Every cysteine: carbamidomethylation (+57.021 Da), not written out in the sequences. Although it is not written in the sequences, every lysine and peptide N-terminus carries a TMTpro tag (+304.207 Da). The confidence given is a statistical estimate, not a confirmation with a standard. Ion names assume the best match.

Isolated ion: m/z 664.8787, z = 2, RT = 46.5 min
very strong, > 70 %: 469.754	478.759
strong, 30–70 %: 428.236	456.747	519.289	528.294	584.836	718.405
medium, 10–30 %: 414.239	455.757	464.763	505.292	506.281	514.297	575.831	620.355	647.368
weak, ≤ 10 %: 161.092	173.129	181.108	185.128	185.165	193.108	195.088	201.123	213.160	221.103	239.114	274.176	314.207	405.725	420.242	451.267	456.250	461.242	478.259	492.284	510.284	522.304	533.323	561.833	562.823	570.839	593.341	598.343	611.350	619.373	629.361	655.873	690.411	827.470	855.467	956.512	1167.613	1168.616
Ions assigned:
  161.092 y2 +AA
  274.176 y3 +L
  611.350 y6 +HTV
  420.242 b1 +D
  533.323 b2 +L
  647.368 b3 +N
  718.405 b4 +A
  855.467 b5 +H
  428.236 b5(2+)
  956.512 b6 +T
  478.759 b6(2+)
  528.294 b7(2+) +V
  584.836 b8(2+) +L
  620.355 b9(2+) +A
  593.341 y6-H2O
  629.361 b3-H2O
  469.754 b6-H2O(2+)
  519.289 b7-H2O(2+)
  575.831 b8-H2O(2+)
  619.373 a3
  690.411 a4
  827.470 a5
  655.873 parent-H2O(2+)
  173.129 TV-CO internal
  185.128 LA internal
  185.165 VL-CO internal
  201.123 TV internal
  213.160 VL internal
  221.103 HT-H2O internal
  239.114 HT internal
  314.207 TVL internal
  451.267 HTVL internal
Sequence: DLNAHTVLAA (99%)
Monoisotopic mass: 1327.7421 Da | Error: +0.6 ppm | Matched intensity: 78% | Source protein: Protein THEM6 (Them6, Q80ZW2) | Location: 93-102 | Stretches of unproven order: none

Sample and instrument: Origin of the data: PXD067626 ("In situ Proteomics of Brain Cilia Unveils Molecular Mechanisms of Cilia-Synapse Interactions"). Biological source: Mus musculus. Experimental condition: extract: streptavidin-enriched biotinylated proteins; fraction: fraction 4. Digestion: trypsin. Precursors were fragmented using HCD.